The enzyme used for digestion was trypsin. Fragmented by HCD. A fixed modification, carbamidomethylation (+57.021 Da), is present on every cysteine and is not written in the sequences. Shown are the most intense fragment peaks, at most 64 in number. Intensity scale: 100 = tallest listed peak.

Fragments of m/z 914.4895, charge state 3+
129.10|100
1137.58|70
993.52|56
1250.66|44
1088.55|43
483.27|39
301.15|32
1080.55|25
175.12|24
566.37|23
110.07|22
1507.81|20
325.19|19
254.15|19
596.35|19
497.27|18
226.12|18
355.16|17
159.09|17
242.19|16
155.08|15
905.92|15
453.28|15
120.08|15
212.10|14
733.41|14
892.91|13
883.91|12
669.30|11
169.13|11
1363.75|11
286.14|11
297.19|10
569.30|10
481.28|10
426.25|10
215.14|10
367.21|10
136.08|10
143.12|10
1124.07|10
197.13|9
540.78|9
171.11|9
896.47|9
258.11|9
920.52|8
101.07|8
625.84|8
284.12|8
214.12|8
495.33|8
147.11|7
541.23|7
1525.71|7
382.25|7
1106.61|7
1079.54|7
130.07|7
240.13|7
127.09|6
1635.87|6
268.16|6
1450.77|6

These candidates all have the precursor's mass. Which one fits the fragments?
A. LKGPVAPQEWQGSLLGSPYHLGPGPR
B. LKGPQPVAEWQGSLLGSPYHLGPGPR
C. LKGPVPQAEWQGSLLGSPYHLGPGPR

LKGPVAPQEWQGSLLGSPYHLGPGPR, labeled A. The matched b and y ions number 26 for A, 22 for B and 24 for C.

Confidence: 0.99
Assigned peaks: y1 (175.12); y4 (426.25); y5 (483.27); y6 (596.35); y7 (733.41); y7++ (367.21); y8 (896.47); y9 (993.52); y9++ (497.27); y10 (1080.55); y10++ (540.78); y11 (1137.58); y11++ (569.30); y12 (1250.66); y12++ (625.84); y13 (1363.75); y14 (1450.77); y15 (1507.81); y16 (1635.87); y20++ (1088.55); y21++ (1124.07); b2 (242.19); b5 (495.33); b6 (566.37); b9 (920.52); b10 (1106.61); y20-H2O++ (1079.54); int. GP-CO (127.09); int. VA-CO (143.12); int. GP (155.08); int. PV-CO (169.13); int. VA (171.11); int. PV (197.13); int. GPG (212.10); int. PQ (226.12); int. GPV (254.15); int. QE (258.11); int. GPVA (325.19); int. PQE (355.16); int. PQEWQ (669.30); imm(Q) (101.07); imm(H) (110.07); imm(Y) (136.08); imm(W) (159.09)